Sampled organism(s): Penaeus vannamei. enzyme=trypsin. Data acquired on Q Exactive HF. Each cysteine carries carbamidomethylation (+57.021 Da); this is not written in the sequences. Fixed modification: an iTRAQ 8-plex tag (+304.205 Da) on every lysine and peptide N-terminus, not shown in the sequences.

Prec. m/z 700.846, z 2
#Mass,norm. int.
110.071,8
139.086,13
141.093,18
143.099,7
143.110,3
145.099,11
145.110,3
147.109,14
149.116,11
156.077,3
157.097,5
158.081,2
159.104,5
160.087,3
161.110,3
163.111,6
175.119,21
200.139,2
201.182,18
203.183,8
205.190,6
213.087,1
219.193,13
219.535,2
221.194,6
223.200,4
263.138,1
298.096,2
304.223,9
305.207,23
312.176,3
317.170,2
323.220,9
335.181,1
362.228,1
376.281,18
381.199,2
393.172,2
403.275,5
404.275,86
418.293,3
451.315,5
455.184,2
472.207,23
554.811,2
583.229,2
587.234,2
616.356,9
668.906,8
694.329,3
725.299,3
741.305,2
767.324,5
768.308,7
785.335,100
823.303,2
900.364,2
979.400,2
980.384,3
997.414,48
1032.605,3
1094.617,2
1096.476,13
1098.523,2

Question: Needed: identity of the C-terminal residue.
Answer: R, arginine.

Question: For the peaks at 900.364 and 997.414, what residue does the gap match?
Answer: Subtraction gives 97.050, which matches the residue mass of proline (P) (97.053).

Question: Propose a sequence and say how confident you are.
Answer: VPDPTDCHR
Confidence: 99%

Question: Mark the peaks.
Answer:
110.071 → immonium H
175.119 → y1
213.087 → internal PD
298.096 → internal CH
312.176 → y2
376.281 → a1
393.172 → y6++
404.275 → b1
455.184 → y3-NH3
472.207 → y3
587.234 → y4
616.356 → b3
767.324 → y6-H2O
768.308 → y6-NH3
785.335 → y6
900.364 → y7
979.400 → y8-H2O
980.384 → y8-NH3
997.414 → y8

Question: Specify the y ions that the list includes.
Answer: y1, y2, y3, y4, y6, y7 and y8.

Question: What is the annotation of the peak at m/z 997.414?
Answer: m/z 997.414: y8, the last 8 residues (PDPTDCHR), charge 1+.